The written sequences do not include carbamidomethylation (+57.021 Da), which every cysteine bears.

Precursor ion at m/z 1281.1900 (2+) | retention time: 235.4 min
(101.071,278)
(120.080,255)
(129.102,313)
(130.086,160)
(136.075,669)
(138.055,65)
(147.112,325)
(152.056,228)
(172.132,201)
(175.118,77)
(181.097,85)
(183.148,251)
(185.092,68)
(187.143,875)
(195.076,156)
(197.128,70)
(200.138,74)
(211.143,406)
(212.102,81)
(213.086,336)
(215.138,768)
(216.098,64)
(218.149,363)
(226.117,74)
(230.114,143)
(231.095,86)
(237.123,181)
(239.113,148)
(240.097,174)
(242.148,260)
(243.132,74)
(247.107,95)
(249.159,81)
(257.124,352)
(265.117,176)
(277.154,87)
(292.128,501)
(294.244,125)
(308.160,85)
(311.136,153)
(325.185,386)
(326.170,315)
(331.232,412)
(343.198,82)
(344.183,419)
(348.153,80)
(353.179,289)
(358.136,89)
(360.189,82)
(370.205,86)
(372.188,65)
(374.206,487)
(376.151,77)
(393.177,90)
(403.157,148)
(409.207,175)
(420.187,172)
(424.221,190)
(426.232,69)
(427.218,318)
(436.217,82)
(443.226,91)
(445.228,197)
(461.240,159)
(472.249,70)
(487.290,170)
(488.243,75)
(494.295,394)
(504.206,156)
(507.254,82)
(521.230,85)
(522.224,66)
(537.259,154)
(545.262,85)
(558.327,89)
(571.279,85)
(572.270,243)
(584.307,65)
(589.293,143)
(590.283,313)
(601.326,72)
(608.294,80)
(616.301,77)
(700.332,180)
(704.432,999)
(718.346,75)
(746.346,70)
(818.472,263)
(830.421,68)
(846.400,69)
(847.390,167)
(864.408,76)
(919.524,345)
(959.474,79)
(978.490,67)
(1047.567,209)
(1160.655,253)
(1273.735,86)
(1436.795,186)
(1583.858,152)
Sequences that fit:
* TLETYQQLFYLLQTNPLYLAK as its M+1 isotope (confidence 0.90)
PTMs: none; Molecular formula: C122H186N26O34; Calculated monoisotopic mass: 2559.3625 Da; Source protein: Ras GTPase-activating-like protein IQGAP2 (IQGAP2, Q13576); Species: Homo sapiens; Stretches of unproven order: T1-L2, P16-L17
Marked peaks: y(6) 704.432 | a(2) 187.143 | b(2) 215.138 | Imm-Y 136.075 | internal YQ 292.128 | internal PLY 374.206 | b(3) 344.183 | y(3) 331.232 | internal PL 211.143 | y(4) 494.295 | internal NPL 325.185 | y(2) 218.149 | internal QQ 257.124 | y(8) 919.524 | internal ET-H2O 213.086 | y(1) 147.112 | b(4)-H2O 427.218 | b(3)-H2O 326.170 | b(5)-H2O 590.283 | y(1)-H2O 129.102 | Imm-Q 101.071 | y(7) 818.472 | internal QL 242.148 | Imm-F 120.080 | y(10) 1160.655 | internal PL-CO 183.148 | y(9) 1047.567 | b(4) 445.228 | internal LFY 424.221 | y(12) 1436.795 | internal TY-CO 237.123 | internal TY 265.117 | internal YQQ 420.187 | internal PLYL 487.290 | b(7)-NH3 847.390 | y(1)-NH3 130.086 | internal FY 311.136 | y(13) 1583.858 | internal QT 230.114 | internal TY-H2O 247.107 | internal TYQ 393.177 | internal PLYLA 558.327 | internal YL 277.154 | internal ET 231.095 | internal QQL 370.205 | y(11) 1273.735 | internal TYQQ 521.230 | internal LQT 343.198 | internal NP 212.102 | internal YL-CO 249.159 | b(5) 608.294 | b(8)-H2O 959.474 | b(7) 864.408 | b(6)-H2O 718.346 | internal LE 243.132 | y(2)-H2O 200.138 | b(2)-H2O 197.128 | b(7)-H2O 846.400 | internal TNPL 426.232 | internal TN 216.098

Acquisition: The sample under study is from Homo sapiens. Experimental condition: material: peripheral blood mononuclear cells; treatment: inflammatory stimulation; extract: nuclear proteins; method: Q Exactive LC-MS/MS. Digestion enzyme: trypsin. The technique used to fragment the peptides was HCD.